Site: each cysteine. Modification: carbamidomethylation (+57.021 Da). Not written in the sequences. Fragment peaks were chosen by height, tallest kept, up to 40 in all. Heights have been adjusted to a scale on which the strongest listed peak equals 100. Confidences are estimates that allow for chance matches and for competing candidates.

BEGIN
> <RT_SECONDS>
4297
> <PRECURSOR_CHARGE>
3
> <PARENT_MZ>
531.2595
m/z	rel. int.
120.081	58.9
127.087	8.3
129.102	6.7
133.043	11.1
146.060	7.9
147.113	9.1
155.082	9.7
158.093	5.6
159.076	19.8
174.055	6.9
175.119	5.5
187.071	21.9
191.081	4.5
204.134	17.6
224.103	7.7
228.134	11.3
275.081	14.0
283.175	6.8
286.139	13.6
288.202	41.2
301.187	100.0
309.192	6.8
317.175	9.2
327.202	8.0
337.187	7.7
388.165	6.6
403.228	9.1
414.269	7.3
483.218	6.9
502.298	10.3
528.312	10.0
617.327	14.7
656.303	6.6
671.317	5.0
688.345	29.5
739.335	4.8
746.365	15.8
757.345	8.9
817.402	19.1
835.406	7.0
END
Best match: GPSIWDTFCNIPGK
Probability correct: 99%
Lower-ranked matches: none close
Modified residues: only the fixed ones
Calculated mass: 1590.7501 Da
Share of listed intensity explained: 61%
Cleavages seen: 9 of 13
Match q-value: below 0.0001
Source protein: beta-glucosidase (SMACR_02293, A0A8S8ZHS7)
Precursor neutral mass: 1590.757 Da
Order not fixed by the main ion series: G1-P2, S3-D6
Annotated peaks: 147.11 -> y1 +K, 204.13 -> y2 +G, 301.19 -> y3 +P, 414.27 -> y4 +I, 528.31 -> y5 +N, 688.35 -> y6 +C, 835.41 -> y7 +F, 155.08 -> b2 +GP, 656.30 -> b6, 757.35 -> b7 +T, 129.10 -> y1-H2O, 283.18 -> y3-H2O, 671.32 -> y6-NH3, 224.10 -> b3-H2O, 337.19 -> b4-H2O, 739.34 -> b7-H2O, 127.09 -> a2, 228.13 -> NI internal, 275.08 -> CN internal, 388.17 -> CNI internal, 120.08 -> immonium F, 133.04 -> immonium C(cam)

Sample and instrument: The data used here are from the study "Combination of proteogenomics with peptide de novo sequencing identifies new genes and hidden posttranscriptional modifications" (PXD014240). The sample was taken from Sordaria macrospora. Sample conditions: strain: R19027 (wild type); genotype: wild type; genome: PRJNA391581; material: mycelium; time: 7 days; medium: BMM liquid medium; method: trypsin digestion, pH 8. Peptides were produced with trypsin as the protease.